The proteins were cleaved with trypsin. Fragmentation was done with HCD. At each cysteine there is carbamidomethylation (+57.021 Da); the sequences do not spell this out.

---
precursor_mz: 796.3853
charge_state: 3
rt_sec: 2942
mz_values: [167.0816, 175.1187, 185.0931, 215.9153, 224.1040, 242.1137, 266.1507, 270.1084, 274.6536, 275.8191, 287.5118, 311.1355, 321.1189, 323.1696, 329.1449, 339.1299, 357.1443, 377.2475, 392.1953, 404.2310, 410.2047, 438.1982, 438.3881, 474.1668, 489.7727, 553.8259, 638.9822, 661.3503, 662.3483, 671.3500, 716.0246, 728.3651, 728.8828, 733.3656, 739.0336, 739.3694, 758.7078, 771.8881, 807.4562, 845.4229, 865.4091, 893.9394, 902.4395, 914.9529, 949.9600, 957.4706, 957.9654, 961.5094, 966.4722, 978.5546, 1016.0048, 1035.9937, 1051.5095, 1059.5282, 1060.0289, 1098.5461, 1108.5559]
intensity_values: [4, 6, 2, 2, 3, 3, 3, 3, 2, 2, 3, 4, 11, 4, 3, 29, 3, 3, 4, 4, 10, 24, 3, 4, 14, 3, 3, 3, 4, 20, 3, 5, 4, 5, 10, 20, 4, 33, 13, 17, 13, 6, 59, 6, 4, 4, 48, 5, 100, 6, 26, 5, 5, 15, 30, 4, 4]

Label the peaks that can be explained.
175.12 -> y1 +R, 489.77 -> y7^2, 671.35 -> y10^2 +PHE, 728.37 -> y11^2 +N, 771.89 -> y12^2 +S, 845.42 -> y13^2 +F, 902.44 -> y14^2 +N, 966.47 -> y15^2 +Q, 1016.00 -> y16^2 +V, 1059.53 -> y17^2 +S, 739.03 -> y18^3 +P, 270.11 -> b3 +DGP, 357.14 -> b4 +S, 961.51 -> y7-NH3, 662.35 -> y10-H2O^2, 893.94 -> y14-NH3^2, 957.47 -> y15-H2O^2, 957.97 -> y15-NH3^2, 339.13 -> b4-H2O, 438.20 -> b5-H2O, 242.11 -> a3, 329.14 -> a4, 167.08 -> PS-H2O internal, 185.09 -> PS internal, 739.37 -> y18^3+i, 1060.03 -> y17^2+i

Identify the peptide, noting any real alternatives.
DGPSVQNFSNPHEPWNRLHR [secure]